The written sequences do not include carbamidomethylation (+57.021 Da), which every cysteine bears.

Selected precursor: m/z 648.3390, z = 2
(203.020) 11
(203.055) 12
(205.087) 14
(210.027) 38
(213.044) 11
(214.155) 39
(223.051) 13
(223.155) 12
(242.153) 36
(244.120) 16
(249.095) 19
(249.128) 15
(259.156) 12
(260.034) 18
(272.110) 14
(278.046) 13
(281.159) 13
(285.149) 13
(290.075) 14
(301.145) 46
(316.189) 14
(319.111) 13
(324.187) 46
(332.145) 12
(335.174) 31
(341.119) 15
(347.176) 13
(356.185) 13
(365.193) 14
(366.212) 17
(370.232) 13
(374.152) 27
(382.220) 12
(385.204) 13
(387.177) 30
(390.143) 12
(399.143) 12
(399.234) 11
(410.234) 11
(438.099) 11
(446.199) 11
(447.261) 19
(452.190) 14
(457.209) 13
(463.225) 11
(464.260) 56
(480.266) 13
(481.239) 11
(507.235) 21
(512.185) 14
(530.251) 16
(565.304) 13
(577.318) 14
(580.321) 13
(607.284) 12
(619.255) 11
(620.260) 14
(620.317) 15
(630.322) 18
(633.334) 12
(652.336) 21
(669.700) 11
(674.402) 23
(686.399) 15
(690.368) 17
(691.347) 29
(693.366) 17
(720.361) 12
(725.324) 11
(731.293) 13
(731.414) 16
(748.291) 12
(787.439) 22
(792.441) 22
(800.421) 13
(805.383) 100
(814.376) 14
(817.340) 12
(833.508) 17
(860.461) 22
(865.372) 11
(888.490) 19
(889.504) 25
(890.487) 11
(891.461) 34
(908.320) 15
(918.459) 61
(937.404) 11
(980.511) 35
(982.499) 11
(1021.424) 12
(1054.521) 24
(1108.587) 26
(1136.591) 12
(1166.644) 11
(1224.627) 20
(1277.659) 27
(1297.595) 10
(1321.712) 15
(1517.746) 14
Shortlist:
#1 QIYSLDLQMGK | fairly confident, 90%
Modified residues: none
Formula: C57H94N14O18S
Calculated mass: 1294.6591 Da
Matched intensity: 12%
Protein match: Small ribosomal subunit protein mS29 (RSM23, Q01163)
Residues whose order the peaks leave open: Q1-I2, S4-L5, M9-K11
Interpreted peaks:
214.155  a2
242.153  b2
335.174  y3
446.199  y4-NH3
463.225  y4
691.347  y6
720.361  b6
891.461  y8
1054.521  y9

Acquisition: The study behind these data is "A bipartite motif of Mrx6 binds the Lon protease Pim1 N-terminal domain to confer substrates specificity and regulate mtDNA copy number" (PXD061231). Sample organism: Saccharomyces cerevisiae. The protein sample was treated with trypsin for digestion. MS used: impact II. These are deconvoluted peaks, so an ion of higher charge, the precursor included, can appear at its 1+ m/z.